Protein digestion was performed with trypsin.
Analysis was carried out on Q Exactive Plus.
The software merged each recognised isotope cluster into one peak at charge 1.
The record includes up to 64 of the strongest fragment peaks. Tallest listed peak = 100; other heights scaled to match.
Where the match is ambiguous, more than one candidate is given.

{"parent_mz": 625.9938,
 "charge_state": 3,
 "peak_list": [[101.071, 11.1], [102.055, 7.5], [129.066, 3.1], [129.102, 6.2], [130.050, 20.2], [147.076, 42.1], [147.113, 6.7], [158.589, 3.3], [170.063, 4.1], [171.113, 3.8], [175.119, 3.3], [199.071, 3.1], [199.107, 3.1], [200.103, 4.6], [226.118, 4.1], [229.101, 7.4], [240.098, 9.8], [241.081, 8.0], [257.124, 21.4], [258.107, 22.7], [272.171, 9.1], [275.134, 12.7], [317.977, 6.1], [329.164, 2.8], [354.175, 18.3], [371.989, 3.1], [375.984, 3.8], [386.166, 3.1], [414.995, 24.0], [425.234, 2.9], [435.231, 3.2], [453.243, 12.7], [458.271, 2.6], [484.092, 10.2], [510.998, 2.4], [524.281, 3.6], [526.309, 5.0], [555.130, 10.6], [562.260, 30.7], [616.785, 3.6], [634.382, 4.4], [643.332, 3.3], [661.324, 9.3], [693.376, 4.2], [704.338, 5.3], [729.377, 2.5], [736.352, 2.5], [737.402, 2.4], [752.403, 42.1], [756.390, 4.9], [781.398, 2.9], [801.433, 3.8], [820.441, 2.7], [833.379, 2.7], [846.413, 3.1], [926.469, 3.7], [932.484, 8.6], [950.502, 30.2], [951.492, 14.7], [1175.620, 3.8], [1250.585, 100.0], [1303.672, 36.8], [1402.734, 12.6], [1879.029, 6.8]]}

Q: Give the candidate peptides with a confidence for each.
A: LANRAPEPTPQQVAQQQ - 0.99

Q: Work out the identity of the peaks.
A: 101.071 immonium Q | 102.055 immonium E | 129.066 y1-H2O | 130.050 y1-NH3 | 147.076 y1 | 257.124 y2-H2O | 258.107 y2-NH3 | 275.134 y2 | 354.175 internal PQQ | 386.166 y3-NH3 | 425.234 b8^2+ | 453.243 internal PQQV | 524.281 b10^2+ | 526.309 b5 | 643.332 b12-H2O^2+ | 752.403 b7 | 926.469 y8 | 932.484 b9-H2O | 950.502 b9 | 1175.620 b11 | 1303.672 b12 | 1402.734 b13

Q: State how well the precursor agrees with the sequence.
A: The computed m/z is 625.9939; the error is therefore -0.2 ppm.

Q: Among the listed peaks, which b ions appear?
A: b5, b7, b8, b9, b10, b11, b12 and b13.

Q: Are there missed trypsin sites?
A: Missed cleavage count: 1; located after R4.

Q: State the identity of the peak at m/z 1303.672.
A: m/z: 1303.672 | Ion: b12 | Description: the first 12 residues (LANRAPEPTPQQ), charge 1+